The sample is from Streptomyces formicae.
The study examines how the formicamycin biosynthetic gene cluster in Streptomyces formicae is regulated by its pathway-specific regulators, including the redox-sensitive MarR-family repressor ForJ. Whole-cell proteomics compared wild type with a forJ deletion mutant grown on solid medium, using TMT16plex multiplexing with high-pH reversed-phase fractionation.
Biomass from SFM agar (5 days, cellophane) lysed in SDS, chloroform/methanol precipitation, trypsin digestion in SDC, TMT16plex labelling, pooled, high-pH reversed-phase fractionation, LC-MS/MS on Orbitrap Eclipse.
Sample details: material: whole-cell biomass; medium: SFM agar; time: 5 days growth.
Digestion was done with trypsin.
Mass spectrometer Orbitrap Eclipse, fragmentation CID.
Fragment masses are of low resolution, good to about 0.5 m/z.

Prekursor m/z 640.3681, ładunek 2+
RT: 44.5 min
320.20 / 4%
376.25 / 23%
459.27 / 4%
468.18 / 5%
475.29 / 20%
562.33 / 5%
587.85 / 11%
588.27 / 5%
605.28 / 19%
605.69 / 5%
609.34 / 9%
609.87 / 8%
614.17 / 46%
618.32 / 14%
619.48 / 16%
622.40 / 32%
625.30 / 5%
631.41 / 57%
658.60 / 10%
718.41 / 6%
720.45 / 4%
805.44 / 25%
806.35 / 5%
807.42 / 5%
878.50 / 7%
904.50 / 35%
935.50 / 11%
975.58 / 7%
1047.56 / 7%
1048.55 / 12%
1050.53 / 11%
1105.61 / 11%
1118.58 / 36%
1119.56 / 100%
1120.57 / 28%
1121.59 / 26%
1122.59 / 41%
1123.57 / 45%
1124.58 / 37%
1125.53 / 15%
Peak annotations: 376.25: b1+; 475.29: b2+; 562.33: b3+; 619.48: b4+; 631.41: precursor-H2O++; 718.41: y8+; 720.45: b5+; 805.44: y9+; 806.35: y9+ isotope; 807.42: b6+; 878.50: b7+; 904.50: y10+; 935.50: b8+; 1048.55: b9+; 1105.61: b10+
Best candidate: (+304.21)-AVSGTSAGLGR
Estimated confidence: 99%
Modifications: a TMTpro tag on the N-terminus; Theoretical neutral mass: 1278.7217 Da; Mass error: -0.0 ppm; Backbone bonds with an ion: 10 of 10; From protein: histidine kinase (KY5_3591, A0A291QA92); Residues: 297-307; Taxon: Streptomyces formicae; Precursor neutral mass: 1278.722 Da; Residues the ladder does not order: none